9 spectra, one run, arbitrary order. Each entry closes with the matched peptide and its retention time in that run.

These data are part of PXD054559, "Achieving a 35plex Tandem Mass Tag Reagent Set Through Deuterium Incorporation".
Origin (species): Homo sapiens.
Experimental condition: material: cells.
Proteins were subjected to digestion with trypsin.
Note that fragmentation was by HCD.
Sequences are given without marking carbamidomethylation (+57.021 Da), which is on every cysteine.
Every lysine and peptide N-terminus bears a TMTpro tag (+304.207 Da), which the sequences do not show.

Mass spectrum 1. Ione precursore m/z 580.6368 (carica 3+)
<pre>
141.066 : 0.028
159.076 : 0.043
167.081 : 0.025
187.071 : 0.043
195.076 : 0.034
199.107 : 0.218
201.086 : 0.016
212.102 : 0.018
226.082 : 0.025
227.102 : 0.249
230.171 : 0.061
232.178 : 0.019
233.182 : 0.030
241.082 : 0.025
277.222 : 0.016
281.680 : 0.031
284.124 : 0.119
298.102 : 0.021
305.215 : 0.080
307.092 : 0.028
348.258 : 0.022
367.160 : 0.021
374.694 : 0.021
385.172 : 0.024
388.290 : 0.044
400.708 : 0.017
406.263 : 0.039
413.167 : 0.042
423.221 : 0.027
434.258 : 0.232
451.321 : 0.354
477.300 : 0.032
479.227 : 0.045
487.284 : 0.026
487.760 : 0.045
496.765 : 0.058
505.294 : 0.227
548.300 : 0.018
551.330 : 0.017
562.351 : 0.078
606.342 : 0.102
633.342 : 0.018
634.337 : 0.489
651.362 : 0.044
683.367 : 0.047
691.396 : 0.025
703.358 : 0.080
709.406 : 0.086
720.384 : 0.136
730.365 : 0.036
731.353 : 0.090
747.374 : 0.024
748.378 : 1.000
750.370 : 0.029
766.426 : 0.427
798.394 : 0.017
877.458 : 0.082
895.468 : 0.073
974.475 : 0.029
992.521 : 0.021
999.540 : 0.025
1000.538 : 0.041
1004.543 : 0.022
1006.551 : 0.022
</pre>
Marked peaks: 451.321 (y1 +K) | 709.406 (y3 +EE) | 766.426 (y4 +G) | 895.468 (y5 +E) | 992.521 (y6 +P) | 496.765 (y6^2) | 434.258 (b1 +E) | 505.294 (b2 +A) | 634.337 (b3 +E) | 748.378 (b4 +N) | 974.475 (b6 +PE) | 562.351 (y2-H2O) | 281.680 (y2-H2O^2) | 691.396 (y3-H2O) | 877.458 (y5-H2O) | 487.760 (y6-H2O^2) | 487.284 (b2-H2O) | 730.365 (b4-H2O) | 731.353 (b4-NH3) | 406.263 (a1) | 477.300 (a2) | 606.342 (a3) | 720.384 (a4) | 159.076 (int(EG-CO)) | 187.071 (int(EG)) | 199.107 (int(PE-CO)) | 201.086 (int(AE)) | 212.102 (int(NP)) | 227.102 (int(PE)) | 284.124 (int(PEG)) | 413.167 (int(PEGE)) | 305.215 (whole tag)
Plausible peptides:
1. EAENPEGEEK - 0.99
RT (min): 15.1

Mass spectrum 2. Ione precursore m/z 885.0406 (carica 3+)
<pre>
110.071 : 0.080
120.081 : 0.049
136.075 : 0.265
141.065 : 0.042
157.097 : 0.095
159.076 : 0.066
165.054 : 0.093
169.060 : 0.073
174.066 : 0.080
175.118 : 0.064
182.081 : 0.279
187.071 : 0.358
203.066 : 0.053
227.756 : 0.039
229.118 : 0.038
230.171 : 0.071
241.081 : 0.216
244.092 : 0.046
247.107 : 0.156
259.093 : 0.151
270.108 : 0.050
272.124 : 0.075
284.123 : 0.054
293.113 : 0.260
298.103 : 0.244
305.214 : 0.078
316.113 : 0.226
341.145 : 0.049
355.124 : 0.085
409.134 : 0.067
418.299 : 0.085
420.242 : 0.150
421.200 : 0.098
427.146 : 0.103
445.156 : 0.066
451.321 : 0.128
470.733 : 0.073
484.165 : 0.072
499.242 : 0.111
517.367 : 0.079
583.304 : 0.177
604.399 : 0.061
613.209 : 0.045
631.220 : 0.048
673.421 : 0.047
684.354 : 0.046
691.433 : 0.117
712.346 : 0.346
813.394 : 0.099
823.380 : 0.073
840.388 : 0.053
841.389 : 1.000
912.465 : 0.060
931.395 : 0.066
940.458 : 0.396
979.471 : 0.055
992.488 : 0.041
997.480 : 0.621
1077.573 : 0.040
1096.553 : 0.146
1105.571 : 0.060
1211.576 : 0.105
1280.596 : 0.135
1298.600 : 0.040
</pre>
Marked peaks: 182.081 (y1 +Y) | 420.242 (b1 +D) | 583.304 (b2 +Y) | 712.346 (b3 +E) | 841.389 (b4 +E) | 940.458 (b5 +V) | 997.480 (b6 +G) | 1096.553 (b7 +V) | 1211.576 (b8 +D) | 1298.600 (b9 +S) | 293.113 (y2-H2O) | 823.380 (b4-H2O) | 979.471 (b6-H2O) | 1280.596 (b9-H2O) | 684.354 (a3) | 813.394 (a4) | 912.465 (a5) | 157.097 (int(VG)) | 159.076 (int(EG-CO)) | 169.060 (int(EG-H2O)) | 187.071 (int(EG)) | 203.066 (int(DS)) | 229.118 (int(EV)) | 241.081 (int(EE-H2O)) | 244.092 (int(GEG)) | 259.093 (int(EE)) | 272.124 (int(GVD)) | 298.103 (int(EGE-H2O)) | 316.113 (int(EGE)) | 445.156 (int(EGEE)) | 136.075 (Y immonium) | 305.214 (whole tag)
Plausible peptides:
1. DYEEVGVDSVEGEGEEEGEEY - 0.99
RT (min): 68.9

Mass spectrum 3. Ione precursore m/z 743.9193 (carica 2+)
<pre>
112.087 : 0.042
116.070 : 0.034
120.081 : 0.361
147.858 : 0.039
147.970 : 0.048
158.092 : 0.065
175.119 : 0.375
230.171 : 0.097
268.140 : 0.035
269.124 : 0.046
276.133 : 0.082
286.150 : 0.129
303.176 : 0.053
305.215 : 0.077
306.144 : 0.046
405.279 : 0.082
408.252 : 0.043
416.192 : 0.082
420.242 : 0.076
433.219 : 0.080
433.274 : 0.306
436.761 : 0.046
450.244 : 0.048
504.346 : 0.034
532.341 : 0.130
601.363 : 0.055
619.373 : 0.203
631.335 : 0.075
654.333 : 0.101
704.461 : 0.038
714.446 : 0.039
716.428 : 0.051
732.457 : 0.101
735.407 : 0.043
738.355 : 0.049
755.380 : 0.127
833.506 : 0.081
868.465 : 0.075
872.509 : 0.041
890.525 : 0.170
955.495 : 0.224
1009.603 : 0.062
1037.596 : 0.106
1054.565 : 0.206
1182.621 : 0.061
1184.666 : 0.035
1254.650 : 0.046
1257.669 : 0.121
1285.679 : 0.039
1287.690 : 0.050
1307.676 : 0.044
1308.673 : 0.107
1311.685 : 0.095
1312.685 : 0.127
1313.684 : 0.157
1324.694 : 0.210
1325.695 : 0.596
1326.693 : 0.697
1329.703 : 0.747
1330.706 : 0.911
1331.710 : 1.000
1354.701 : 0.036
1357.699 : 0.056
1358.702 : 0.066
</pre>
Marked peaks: 175.119 (y1 +R) | 303.176 (y2 +Q) | 450.244 (y3 +F) | 654.333 (y5 +GF) | 755.380 (y6 +T) | 868.465 (y7 +I) | 955.495 (y8 +S) | 1054.565 (y9 +V) | 433.274 (b1 +Q) | 532.341 (b2 +V) | 619.373 (b3 +S) | 732.457 (b4 +I) | 833.506 (b5 +T) | 890.525 (b6 +G) | 1037.596 (b7 +F) | 1184.666 (b8 +F) | 158.092 (y1-NH3) | 286.150 (y2-NH3) | 433.219 (y3-NH3) | 738.355 (y6-NH3) | 601.363 (b3-H2O) | 714.446 (b4-H2O) | 872.509 (b6-H2O) | 405.279 (a1) | 504.346 (a2) | 704.461 (a4) | 1009.603 (a7) | 735.407 (p-NH3^2) | 306.144 (int(TGF)) | 112.087 (R-NH3 immonium) | 120.081 (F immonium) | 305.215 (whole tag)
Plausible peptides:
1. QVSITGFFQR - 0.99
RT (min): 69.3

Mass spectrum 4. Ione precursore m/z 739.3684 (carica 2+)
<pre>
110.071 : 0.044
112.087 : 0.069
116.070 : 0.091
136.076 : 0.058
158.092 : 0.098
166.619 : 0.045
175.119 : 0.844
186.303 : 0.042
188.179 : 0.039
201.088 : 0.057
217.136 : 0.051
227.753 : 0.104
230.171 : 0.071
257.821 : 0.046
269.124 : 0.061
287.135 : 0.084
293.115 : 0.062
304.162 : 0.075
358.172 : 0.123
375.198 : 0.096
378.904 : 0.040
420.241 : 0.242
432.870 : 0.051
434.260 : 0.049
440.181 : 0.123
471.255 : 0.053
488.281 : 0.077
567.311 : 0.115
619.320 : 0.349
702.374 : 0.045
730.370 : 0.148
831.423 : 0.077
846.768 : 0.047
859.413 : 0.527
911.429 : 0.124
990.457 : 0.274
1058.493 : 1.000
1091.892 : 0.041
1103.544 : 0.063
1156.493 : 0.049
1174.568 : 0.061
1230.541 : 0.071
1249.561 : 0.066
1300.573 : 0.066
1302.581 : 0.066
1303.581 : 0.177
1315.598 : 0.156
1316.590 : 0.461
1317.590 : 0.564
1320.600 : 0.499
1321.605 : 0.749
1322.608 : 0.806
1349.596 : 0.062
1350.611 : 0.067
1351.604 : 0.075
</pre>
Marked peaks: 175.119 (y1 +R) | 304.162 (y2 +E) | 375.198 (y3 +A) | 488.281 (y4 +L) | 619.320 (y5 +M) | 911.429 (y7 +YE) | 1058.493 (y8 +F) | 420.241 (b1 +D) | 567.311 (b2 +F) | 730.370 (b3 +Y) | 859.413 (b4 +E) | 990.457 (b5 +M) | 1103.544 (b6 +L) | 1174.568 (b7 +A) | 158.092 (y1-NH3) | 287.135 (y2-NH3) | 358.172 (y3-NH3) | 471.255 (y4-NH3) | 702.374 (a3) | 831.423 (a4) | 201.088 (int(AE)) | 293.115 (int(YE)) | 440.181 (int(FYE)) | 112.087 (R-NH3 immonium) | 136.076 (Y immonium)
Plausible peptides:
1. DFYEMLAER - 0.99
RT (min): 67.2

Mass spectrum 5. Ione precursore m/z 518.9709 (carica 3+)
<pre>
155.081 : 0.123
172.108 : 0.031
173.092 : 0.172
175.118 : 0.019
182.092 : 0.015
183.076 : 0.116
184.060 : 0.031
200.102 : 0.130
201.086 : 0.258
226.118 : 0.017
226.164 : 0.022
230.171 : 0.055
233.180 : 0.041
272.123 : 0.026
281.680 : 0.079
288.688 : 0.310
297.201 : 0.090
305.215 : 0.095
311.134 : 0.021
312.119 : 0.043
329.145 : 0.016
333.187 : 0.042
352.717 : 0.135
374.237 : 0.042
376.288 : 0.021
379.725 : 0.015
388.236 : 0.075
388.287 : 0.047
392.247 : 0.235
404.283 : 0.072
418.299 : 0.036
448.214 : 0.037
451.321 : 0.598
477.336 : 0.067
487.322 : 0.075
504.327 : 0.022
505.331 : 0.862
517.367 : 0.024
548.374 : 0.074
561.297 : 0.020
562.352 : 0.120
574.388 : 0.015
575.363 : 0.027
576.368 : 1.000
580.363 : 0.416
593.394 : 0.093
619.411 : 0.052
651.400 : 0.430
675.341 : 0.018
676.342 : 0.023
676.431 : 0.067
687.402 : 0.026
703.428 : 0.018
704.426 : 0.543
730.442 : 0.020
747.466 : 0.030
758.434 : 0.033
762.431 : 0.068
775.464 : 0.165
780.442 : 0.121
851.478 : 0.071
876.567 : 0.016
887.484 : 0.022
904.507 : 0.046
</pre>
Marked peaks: 451.321 (y1 +K) | 226.164 (y1^2) | 580.363 (y2 +E) | 651.400 (y3 +A) | 780.442 (y4 +E) | 851.478 (y5 +A) | 392.247 (b1 +S) | 505.331 (b2 +L) | 576.368 (b3 +A) | 704.426 (b4 +Q) | 775.464 (b5 +A) | 904.507 (b6 +E) | 562.352 (y2-H2O) | 281.680 (y2-H2O^2) | 762.431 (y4-H2O) | 487.322 (b2-H2O) | 687.402 (b4-NH3) | 758.434 (b5-NH3) | 887.484 (b6-NH3) | 477.336 (a2) | 548.374 (a3) | 676.431 (a4) | 747.466 (a5) | 172.108 (int(AQ-CO)) | 173.092 (int(AE-CO)) | 183.076 (int(AE-H2O)) | 200.102 (int(AQ)) | 201.086 (int(AE)) | 272.123 (int(AEA)) | 311.134 (int(QAE-H2O)) | 329.145 (int(QAE)) | 305.215 (whole tag)
Plausible peptides:
1. SLAQAEAEK - 0.99
RT (min): 28.3

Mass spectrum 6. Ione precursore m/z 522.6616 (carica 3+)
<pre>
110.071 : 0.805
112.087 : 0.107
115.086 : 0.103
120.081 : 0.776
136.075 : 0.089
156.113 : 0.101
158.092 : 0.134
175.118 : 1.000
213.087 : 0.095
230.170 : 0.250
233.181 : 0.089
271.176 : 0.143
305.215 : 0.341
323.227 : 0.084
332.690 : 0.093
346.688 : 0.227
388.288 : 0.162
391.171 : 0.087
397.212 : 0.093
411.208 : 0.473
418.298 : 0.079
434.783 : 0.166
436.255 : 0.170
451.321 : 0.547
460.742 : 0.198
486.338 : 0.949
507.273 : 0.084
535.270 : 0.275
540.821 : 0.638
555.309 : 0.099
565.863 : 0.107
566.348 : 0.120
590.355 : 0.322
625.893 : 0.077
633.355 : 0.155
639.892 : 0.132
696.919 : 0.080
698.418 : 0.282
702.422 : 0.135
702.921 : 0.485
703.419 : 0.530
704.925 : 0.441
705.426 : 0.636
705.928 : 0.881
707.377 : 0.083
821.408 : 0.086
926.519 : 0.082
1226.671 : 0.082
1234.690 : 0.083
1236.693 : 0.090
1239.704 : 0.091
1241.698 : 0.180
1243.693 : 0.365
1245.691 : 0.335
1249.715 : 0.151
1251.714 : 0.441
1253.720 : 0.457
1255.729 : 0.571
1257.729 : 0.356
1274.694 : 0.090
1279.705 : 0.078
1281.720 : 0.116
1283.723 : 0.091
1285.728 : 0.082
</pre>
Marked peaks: 175.118 (y1 +R) | 486.338 (y4 +VVL) | 698.418 (y6 +PD) | 565.863 (y7^2 +K) | 436.255 (b1 +M) | 434.783 (b2^2 +K) | 540.821 (b4^2 +PD) | 590.355 (b5^2 +V) | 639.892 (b6^2 +V) | 158.092 (y1-NH3) | 271.176 (y2-NH3) | 112.087 (R-NH3 immonium) | 305.215 (whole tag)
Plausible peptides:
1. MKPDVVLR - 0.99
RT (min): 43.2

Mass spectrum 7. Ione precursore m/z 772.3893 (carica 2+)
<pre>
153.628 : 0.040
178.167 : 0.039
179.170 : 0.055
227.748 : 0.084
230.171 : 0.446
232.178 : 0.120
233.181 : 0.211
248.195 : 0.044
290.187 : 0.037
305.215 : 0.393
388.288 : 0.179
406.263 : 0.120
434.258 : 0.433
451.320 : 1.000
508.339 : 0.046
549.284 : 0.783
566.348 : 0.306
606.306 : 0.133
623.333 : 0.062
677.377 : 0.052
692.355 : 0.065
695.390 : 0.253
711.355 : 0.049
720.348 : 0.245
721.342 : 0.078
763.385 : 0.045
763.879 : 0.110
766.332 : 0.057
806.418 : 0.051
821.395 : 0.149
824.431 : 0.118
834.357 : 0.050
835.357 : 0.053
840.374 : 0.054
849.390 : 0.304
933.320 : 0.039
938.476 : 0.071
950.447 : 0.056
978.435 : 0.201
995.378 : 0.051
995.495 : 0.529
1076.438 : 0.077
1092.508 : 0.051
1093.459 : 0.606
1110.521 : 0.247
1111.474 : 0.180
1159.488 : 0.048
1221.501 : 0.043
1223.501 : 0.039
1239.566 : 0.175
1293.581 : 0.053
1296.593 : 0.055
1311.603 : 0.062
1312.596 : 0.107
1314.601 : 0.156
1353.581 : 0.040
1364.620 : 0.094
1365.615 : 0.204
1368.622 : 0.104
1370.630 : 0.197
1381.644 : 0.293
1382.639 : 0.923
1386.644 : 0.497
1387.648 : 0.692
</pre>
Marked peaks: 451.320 (y1 +K) | 566.348 (y2 +D) | 695.390 (y3 +E) | 824.431 (y4 +E) | 938.476 (y5 +N) | 995.495 (y6 +G) | 1110.521 (y7 +D) | 434.258 (b1 +E) | 549.284 (b2 +D) | 606.306 (b3 +G) | 720.348 (b4 +N) | 849.390 (b5 +E) | 978.435 (b6 +E) | 1093.459 (b7 +D) | 677.377 (y3-H2O) | 806.418 (y4-H2O) | 1092.508 (y7-H2O) | 1076.438 (b7-NH3) | 406.263 (a1) | 692.355 (a4) | 821.395 (a5) | 763.385 (p-H2O^2) | 763.879 (p-NH3^2) | 305.215 (whole tag)
Plausible peptides:
1. EDGNEEDK - 0.99
RT (min): 11.4

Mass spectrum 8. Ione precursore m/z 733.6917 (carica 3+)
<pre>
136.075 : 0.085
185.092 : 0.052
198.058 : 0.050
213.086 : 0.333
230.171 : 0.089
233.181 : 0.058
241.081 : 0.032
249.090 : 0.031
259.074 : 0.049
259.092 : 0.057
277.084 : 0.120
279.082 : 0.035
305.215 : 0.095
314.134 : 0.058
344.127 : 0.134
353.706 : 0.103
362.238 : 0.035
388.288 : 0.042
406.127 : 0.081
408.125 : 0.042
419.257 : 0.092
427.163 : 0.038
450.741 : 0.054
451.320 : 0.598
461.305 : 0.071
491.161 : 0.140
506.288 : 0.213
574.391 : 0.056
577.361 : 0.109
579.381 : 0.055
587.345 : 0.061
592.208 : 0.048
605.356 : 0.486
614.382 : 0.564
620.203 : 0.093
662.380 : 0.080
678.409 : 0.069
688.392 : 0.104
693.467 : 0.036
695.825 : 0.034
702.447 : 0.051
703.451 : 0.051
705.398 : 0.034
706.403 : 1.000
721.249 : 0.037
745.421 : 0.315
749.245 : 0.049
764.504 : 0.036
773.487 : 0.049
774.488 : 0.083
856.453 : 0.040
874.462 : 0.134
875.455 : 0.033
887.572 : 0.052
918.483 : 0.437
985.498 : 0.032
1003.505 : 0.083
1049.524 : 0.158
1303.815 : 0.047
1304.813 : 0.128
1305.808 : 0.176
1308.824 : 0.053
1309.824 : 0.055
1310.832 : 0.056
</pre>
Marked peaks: 451.320 (y1 +K) | 614.382 (y2 +Y) | 745.421 (y3 +M) | 874.462 (y4 +E) | 1003.505 (y5 +E) | 419.257 (b1 +N) | 506.288 (b2 +S) | 605.356 (b3 +V) | 706.403 (b4 +T) | 918.483 (b6 +PD) | 1049.524 (b7 +M) | 856.453 (y4-H2O) | 985.498 (y5-H2O) | 587.345 (b3-H2O) | 688.392 (b4-H2O) | 577.361 (a3) | 678.409 (a4) | 185.092 (int(PD-CO)) | 213.086 (int(PD)) | 241.081 (int(EE-H2O)) | 249.090 (int(M[+15.9949]E-CO)) | 259.074 (int(M[+15.9949]E-H2O)) | 259.092 (int(EE)) | 277.084 (int(M[+15.9949]E)) | 279.082 (int(MM[+15.9949])) | 314.134 (int(TPD)) | 344.127 (int(PDM)) | 406.127 (int(M[+15.9949]EE)) | 408.125 (int(MM[+15.9949]E)) | 491.161 (int(PDMM[+15.9949])) | 620.203 (int(PDMM[+15.9949]E)) | 749.245 (int(PDMM[+15.9949]EE)) | 136.075 (Y immonium) | 305.215 (whole tag)
Plausible peptides:
1. NSVTPDMM[+15.9949]EEMYK - 0.98
RT (min): 48.0

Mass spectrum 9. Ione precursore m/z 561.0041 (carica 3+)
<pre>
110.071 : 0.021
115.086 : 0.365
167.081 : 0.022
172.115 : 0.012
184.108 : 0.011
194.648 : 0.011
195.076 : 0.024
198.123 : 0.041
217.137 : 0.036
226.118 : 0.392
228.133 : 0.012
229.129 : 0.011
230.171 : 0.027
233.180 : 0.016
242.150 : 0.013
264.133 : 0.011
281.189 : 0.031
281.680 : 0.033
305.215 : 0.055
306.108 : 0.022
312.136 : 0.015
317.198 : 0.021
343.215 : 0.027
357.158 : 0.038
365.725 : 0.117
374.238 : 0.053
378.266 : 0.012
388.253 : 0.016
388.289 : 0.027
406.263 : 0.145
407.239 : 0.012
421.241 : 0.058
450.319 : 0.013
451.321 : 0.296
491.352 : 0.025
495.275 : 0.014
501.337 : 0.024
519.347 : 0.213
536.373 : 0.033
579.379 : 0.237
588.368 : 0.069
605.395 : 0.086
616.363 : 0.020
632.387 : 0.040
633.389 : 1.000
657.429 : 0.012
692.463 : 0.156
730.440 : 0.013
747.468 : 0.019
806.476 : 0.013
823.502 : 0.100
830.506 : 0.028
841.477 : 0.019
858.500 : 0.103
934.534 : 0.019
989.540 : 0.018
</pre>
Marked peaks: 451.321 (y1 +K) | 579.379 (y2 +Q) | 692.463 (y3 +L) | 823.502 (y4 +M) | 406.263 (b1 +T) | 519.347 (b2 +L) | 633.389 (b3 +N) | 730.440 (b4 +P) | 858.500 (b5 +Q) | 989.540 (b6 +M) | 281.680 (y2-NH3^2) | 806.476 (y4-NH3) | 934.534 (y5-NH3) | 501.337 (b2-H2O) | 616.363 (b3-NH3) | 841.477 (b5-NH3) | 378.266 (a1) | 491.352 (a2) | 605.395 (a3) | 830.506 (a5) | 198.123 (int(PQ-CO)) | 226.118 (int(PQ)) | 228.133 (int(LN)) | 242.150 (int(LQ)) | 357.158 (int(PQM)) | 305.215 (whole tag)
Plausible peptides:
1. TLNPQMLQK - 0.99
RT (min): 52.8